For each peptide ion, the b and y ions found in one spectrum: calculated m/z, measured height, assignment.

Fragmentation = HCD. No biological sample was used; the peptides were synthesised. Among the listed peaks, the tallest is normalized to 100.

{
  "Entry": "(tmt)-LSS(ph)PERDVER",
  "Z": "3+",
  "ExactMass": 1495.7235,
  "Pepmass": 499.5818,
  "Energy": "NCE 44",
  "moz": [175.119,304.162,337.683,343.254,402.204,403.230,430.286,450.730,518.257,597.292,979.481],
  "relInt": [100,11,19,46,1,47,14,28,28,5,1],
  "ann": ["y1","y2","y5²⁺","b1","y6²⁺","y3","b2","y7²⁺","y4","b8²⁺","b6"]
}

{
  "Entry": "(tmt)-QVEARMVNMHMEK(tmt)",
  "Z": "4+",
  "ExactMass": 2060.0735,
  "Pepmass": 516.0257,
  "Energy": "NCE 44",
  "moz": [358.229,376.276,387.212,407.243,457.297,472.763,505.318,522.297,579.319,586.340,636.359,644.839,657.377,713.368,773.418,813.478,904.458,1157.630],
  "relInt": [65,87,7,52,34,18,80,21,100,49,60,10,15,3,8,3,5,13],
  "ann": ["b1","y1","y4²⁺","b5²⁺","b2","b6²⁺","y2","b7²⁺","b8²⁺","b3","y3","b9²⁺","b4","b10²⁺","y4","b5","y5","b8"]
}

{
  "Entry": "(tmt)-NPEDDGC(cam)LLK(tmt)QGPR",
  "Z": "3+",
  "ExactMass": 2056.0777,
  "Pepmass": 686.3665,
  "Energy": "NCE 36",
  "moz": [175.119,272.172,329.193,344.213,407.758,457.252,464.301,520.843,570.308,600.858,629.369,685.335,686.882,744.396,800.362,800.924,808.917,814.510,857.443,864.953,893.464,927.594,941.990,1017.414,1040.678,1130.499,1243.583,1257.730,1372.757,1487.784,1713.879],
  "relInt": [8,6,11,81,3,9,4,5,11,3,100,30,40,13,40,16,4,7,91,10,7,7,15,13,3,6,4,5,2,3,2],
  "ann": ["y1","y2","y3","b1","y5²⁺","y4","y6²⁺","y7²⁺","b3","y8²⁺","y9²⁺","b4","y10²⁺","y11²⁺","b5","b10²⁺","y12²⁺","y5","y13²⁺","b11²⁺","b12²⁺","y6","b13²⁺","b7","y7","b8","b9","y9","y10","y11","y13"]
}

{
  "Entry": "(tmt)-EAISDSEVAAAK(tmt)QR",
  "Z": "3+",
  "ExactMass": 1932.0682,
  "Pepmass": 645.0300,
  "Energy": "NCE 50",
  "moz": [175.119,303.178,359.213,366.240,401.758,430.250,437.277,486.811,543.334,594.849,630.366,660.435,731.473,745.393,802.510,832.425,873.547,961.468,972.615,1060.536,1101.658,1131.573,1188.690,1202.610,1303.717,1390.749],
  "relInt": [44,9,85,1,2,100,1,3,48,2,20,3,6,76,8,23,13,25,7,5,2,3,6,1,2,4],
  "ann": ["y1","y2","b1","y4²⁺","y5²⁺","b2","y6²⁺","y7²⁺","b3","y9²⁺","b4","y3","y4","b5","y5","b6","y6","b7","y7","b8","y8","b9","y9","b10","y10","y11"]
}

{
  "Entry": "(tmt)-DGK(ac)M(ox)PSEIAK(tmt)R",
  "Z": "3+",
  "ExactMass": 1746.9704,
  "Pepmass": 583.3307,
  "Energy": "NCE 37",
  "moz": [175.119,266.692,286.666,302.211,345.197,358.753,360.183,402.219,423.274,452.226,466.790,515.316,532.377,572.324,588.834,603.414,702.398,716.498,719.360,787.437,845.541,932.573,1029.625,1032.487],
  "relInt": [49,3,13,7,31,100,15,5,10,2,2,42,2,33,2,3,6,3,10,5,1,1,7,3],
  "ann": ["y1","y2²⁺","b3²⁺","y3²⁺","b1","y4²⁺","b4²⁺","b2","y5²⁺","b6²⁺","y6²⁺","y7²⁺","y2","b3","y8²⁺","y3","y10²⁺","y4","b4","b10²⁺","y5","y6","y7","b7"]
}

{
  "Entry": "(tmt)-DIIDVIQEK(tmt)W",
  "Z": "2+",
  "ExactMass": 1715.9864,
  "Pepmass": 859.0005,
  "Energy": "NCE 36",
  "moz": [345.197,458.281,562.355,571.365,686.392,691.398,756.956,785.461,819.456,898.545,932.540,1026.603,1031.609,1146.636,1155.646,1259.720,1372.804],
  "relInt": [65,43,33,24,100,18,18,43,24,24,18,12,20,14,8,10,6],
  "ann": ["b1","b2","y2","b3","b4","y3","b9²⁺","b5","y4","b6","y5","b7","y6","y7","b8","y8","y9"]
}

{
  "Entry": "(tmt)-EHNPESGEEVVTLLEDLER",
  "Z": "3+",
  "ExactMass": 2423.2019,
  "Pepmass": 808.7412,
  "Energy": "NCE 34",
  "moz": [175.119,248.639,304.162,305.661,354.187,359.213,417.246,418.709,462.225,490.735,496.272,532.273,555.257,610.315,619.778,661.315,669.312,718.846,769.370,774.399,836.410,887.483,907.955,923.442,980.464,988.531,1087.599,1109.506,1186.668,1238.549,1315.710,1337.617,1436.686,1444.753,1588.807],
  "relInt": [8,1,2,12,3,2,10,14,10,9,10,6,36,30,100,17,37,5,4,26,8,21,1,3,2,36,27,3,8,4,4,2,2,1,2],
  "ann": ["y1","b2²⁺","y2","b3²⁺","b4²⁺","b1","y3","b5²⁺","b6²⁺","b7²⁺","b2","y4","b8²⁺","b3","b9²⁺","y5","b10²⁺","b11²⁺","b12²⁺","y6","b5","y7","y16²⁺","b6","b7","y8","y9","b8","y10","b9","y11","b10","b11","y12","y14"]
}

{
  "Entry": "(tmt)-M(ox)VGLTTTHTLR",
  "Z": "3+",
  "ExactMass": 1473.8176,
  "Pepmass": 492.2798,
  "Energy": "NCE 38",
  "moz": [175.119,263.658,288.203,314.182,364.706,377.206,389.251,415.230,476.274,500.283,526.310,533.295,549.817,627.357,646.380,728.405,747.427,829.453,848.475,942.537,949.523,999.558,1098.627],
  "relInt": [47,52,20,20,12,52,88,9,25,2,100,94,2,75,41,61,11,36,4,3,2,5,3],
  "ann": ["y1","y4²⁺","y2","y5²⁺","y6²⁺","b1","y3","y7²⁺","b2","y9²⁺","y4","b3","y10²⁺","y5","b4","y6","b5","y7","b6","y8","b7","y9","y10"]
}

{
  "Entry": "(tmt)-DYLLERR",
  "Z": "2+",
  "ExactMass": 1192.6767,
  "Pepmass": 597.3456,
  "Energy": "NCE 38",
  "moz": [175.119,331.220,345.197,425.251,508.260,510.290,573.347,621.345,686.431,734.429,849.494,863.471,1019.572],
  "relInt": [100,12,28,16,16,12,2,23,1,17,7,18,12],
  "ann": ["y1","y2","b1","y6²⁺","b2","b6²⁺","y4","b3","y5","b4","y6","b5","b6"]
}

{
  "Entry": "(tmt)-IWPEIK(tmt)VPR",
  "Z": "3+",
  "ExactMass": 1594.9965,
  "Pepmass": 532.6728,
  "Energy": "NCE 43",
  "moz": [175.119,272.172,343.254,364.753,371.240,421.295,485.816,529.334,534.342,613.389,626.386,627.382,662.923,711.450,728.498,755.429,841.582,868.513,970.625,1067.677,1253.757],
  "relInt": [32,40,100,4,12,41,3,70,87,59,2,65,11,9,7,31,9,6,5,38,5],
  "ann": ["y1","y2","b1","y4²⁺","y3","y5²⁺","y6²⁺","b2","y7²⁺","b6²⁺","b3","y8²⁺","b7²⁺","b8²⁺","y4","b4","y5","b5","y6","y7","y8"]
}

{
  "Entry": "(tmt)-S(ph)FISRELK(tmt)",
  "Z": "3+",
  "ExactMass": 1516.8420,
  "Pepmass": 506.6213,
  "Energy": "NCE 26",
  "moz": [245.184,376.276,387.755,397.169,431.271,450.731,487.813,489.360,515.252,544.237,561.348,571.794,618.402,657.321],
  "relInt": [2,23,11,17,100,24,27,18,17,2,47,8,13,22],
  "ann": ["y2²⁺","y1","y4²⁺","b1","y5²⁺","b5²⁺","y6²⁺","y2","b6²⁺","b2","y7²⁺","b7²⁺","y3","b3"]
}